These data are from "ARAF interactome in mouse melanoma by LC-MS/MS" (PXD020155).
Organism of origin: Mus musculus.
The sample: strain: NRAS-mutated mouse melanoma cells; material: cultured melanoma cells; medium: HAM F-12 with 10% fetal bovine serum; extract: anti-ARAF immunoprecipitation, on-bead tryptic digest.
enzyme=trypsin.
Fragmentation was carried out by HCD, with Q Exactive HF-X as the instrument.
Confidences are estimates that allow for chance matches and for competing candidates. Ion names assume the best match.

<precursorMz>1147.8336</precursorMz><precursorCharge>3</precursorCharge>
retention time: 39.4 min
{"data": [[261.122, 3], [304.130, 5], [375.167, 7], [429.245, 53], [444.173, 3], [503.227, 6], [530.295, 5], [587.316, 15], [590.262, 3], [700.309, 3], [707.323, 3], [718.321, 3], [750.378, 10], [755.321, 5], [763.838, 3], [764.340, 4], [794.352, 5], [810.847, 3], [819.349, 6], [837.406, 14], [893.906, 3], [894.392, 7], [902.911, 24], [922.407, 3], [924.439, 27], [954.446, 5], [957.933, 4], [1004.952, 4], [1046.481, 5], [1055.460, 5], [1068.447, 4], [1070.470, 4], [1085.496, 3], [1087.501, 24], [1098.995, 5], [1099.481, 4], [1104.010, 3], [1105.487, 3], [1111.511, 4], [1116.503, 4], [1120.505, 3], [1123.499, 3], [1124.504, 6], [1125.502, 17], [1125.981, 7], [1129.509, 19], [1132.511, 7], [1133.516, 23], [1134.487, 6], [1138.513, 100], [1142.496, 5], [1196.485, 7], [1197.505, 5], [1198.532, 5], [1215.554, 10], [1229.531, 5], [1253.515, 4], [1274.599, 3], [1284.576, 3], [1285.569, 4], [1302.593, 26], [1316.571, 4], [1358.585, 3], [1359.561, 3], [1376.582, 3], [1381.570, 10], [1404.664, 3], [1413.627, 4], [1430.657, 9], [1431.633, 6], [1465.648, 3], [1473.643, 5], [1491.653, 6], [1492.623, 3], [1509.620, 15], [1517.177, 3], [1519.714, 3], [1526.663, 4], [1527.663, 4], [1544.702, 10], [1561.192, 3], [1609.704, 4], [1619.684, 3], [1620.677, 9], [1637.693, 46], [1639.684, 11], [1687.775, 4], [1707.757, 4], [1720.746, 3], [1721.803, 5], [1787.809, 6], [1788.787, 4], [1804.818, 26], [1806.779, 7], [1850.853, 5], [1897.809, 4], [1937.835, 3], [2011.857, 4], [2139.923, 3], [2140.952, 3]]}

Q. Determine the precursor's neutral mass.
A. Evaluating 3 × (m/z − 1.00728) gives 3440.479 Da.

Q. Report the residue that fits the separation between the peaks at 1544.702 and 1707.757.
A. They sit 163.055 apart, and that matches tyrosine (Y) (residue mass 163.063).

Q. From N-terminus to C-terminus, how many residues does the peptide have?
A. Length: 31 residues.

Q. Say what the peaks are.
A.
429.245: y4
1637.693: b15
924.439: y9
1302.593: y12
1804.818: y16
902.911: y16²⁺
1087.501: y10
587.316: y6
1509.620: b14
837.406: y8
1639.684: b30-NH3²⁺
1381.570: b13
1544.702: y14
750.378: y7
1215.554: y11
1620.677: b15-NH3
1430.657: y13
1196.485: b11
894.392: y16-NH3²⁺
375.167: int. PYN
503.227: int. QPYN
1491.653: b14-H2O
819.349: b15²⁺
1787.809: y16-NH3
304.130: b3-H2O
755.321: b14²⁺
530.295: y5
1198.532: y11-NH3
1473.643: y26²⁺
1707.757: y15
1068.447: b10
1527.663: y14-NH3
1897.809: b17
1070.470: b19²⁺
1253.515: b12
1526.663: y14-H2O
957.933: y17-H2O²⁺
2011.857: b18
1413.627: y13-NH3
1609.704: a15
1285.569: y12-NH3
764.340: y14-NH3²⁺
763.838: y14-H2O²⁺
1123.499: y20²⁺
1284.576: y12-H2O
707.323: y13-NH3²⁺
1517.177: y27²⁺
810.847: b15-NH3²⁺
1492.623: b14-NH3
893.906: y16-H2O²⁺
261.122: int. PY
2139.923: b19
1619.684: b29²⁺

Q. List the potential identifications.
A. ASYSSGYQSHQGQQQPYNQSQYSSYGTPQGK
Conf.: 0.99
Also possible: none close